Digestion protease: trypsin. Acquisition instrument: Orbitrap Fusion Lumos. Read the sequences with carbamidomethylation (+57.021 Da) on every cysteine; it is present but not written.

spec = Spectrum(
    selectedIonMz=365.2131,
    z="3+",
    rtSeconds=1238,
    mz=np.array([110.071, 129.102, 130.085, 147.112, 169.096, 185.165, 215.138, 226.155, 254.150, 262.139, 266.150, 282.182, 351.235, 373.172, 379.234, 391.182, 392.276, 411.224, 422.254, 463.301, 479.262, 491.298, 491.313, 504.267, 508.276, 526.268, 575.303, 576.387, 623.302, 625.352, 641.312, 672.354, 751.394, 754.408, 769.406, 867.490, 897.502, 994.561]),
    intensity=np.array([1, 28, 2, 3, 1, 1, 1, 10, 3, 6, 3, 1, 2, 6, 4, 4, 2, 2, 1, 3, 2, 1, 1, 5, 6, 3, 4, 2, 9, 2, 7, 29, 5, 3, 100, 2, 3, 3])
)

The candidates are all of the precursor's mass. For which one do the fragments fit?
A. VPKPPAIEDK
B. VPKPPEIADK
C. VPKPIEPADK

A, VPKPPAIEDK.

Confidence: 99%
Ion assignments:
769.406  y7
672.354  y6
129.102  y1-H2O
226.155  int PK
623.302  int PPAIED
508.276  int PPAIE
262.139  y2
373.172  y3-H2O
751.394  y7-H2O
504.267  y4
575.303  y5
379.234  int PPAI
391.182  y3
147.112  y1
994.561  y9
897.502  y8
266.150  int PPA
130.085  y1-NH3
411.224  int PAIE
282.182  int PAI
169.096  int PA
491.298  int PKPPA